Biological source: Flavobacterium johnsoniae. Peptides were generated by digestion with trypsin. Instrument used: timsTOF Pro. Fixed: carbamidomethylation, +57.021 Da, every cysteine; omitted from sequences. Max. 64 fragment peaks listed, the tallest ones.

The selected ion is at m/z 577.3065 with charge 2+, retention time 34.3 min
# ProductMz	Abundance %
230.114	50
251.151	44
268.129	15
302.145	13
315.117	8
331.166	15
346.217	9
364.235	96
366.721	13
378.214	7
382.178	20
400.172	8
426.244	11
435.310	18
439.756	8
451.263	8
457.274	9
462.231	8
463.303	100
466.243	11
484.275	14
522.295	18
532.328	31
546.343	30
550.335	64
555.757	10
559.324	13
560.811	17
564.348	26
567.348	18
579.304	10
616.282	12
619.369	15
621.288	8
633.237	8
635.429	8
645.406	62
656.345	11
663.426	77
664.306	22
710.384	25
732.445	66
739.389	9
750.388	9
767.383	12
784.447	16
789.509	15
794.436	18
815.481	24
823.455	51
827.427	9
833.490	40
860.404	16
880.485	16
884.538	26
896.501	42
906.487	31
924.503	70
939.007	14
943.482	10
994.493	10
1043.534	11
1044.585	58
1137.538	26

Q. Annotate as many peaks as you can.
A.
230.114 → y2
331.166 → y3
251.151 → b2
364.235 → b3
463.303 → b4
550.335 → b5
663.426 → b6
823.455 → b7
924.503 → b8
532.328 → b5-H2O
645.406 → b6-H2O
906.487 → b8-H2O
435.310 → a4
635.429 → a6
896.501 → a8

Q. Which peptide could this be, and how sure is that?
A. IHLVSICTPN
Conf.: secure

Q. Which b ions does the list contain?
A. b2, b3, b4, b5, b6, b7 and b8.

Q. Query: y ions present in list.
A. y2 and y3.

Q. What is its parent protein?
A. Universal stress protein UspA (BKM63_09135, A0A1J7BWI7), residues 180 to 189; the same sequence is also encoded elsewhere (other genes: 1).